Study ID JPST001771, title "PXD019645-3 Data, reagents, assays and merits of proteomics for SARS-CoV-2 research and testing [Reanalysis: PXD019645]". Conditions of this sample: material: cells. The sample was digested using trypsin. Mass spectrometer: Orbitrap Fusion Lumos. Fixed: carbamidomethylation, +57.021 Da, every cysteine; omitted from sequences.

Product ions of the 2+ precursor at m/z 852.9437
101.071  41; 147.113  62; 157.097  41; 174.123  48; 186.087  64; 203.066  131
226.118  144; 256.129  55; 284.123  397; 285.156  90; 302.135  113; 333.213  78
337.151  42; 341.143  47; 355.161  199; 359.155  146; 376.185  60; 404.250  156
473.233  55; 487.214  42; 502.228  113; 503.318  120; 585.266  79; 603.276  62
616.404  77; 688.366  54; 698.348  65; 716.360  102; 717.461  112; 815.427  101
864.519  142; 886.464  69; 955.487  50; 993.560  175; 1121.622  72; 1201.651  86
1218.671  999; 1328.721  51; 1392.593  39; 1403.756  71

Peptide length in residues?
The peptide is 16 residues long.

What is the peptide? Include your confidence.
1) DSVGQPQEFTLVASVK - 99%

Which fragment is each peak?
101.07 = Q immonium, 147.11 = y1, 157.10 = internal-VG, 186.09 = internal-GQ, 203.07 = b2, 226.12 = internal-QP, 284.12 = b3-H2O, 285.16 = internal-VGQ, 302.14 = b3, 333.21 = y3, 337.15 = internal-PQE-H2O, 341.14 = b4-H2O, 355.16 = internal-PQE, 359.16 = b4, 404.25 = y4, 487.21 = b5, 502.23 = internal-PQEF, 503.32 = y5, 603.28 = internal-PQEFT, 616.40 = y6, 716.36 = internal-PQEFTL, 864.52 = y8, 993.56 = y9, 1121.62 = y10, 1201.65 = y11-NH3, 1218.67 = y11, 1328.72 = y12-H2O, 1403.76 = y13

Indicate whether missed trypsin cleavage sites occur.
No missed sites.

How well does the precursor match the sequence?
-0.1 ppm, based on a calculated m/z of 852.9438.

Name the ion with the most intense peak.
The annotation at m/z 1218.671 is y11, which stands for the last 11 residues (PQEFTLVASVK), charge 1+.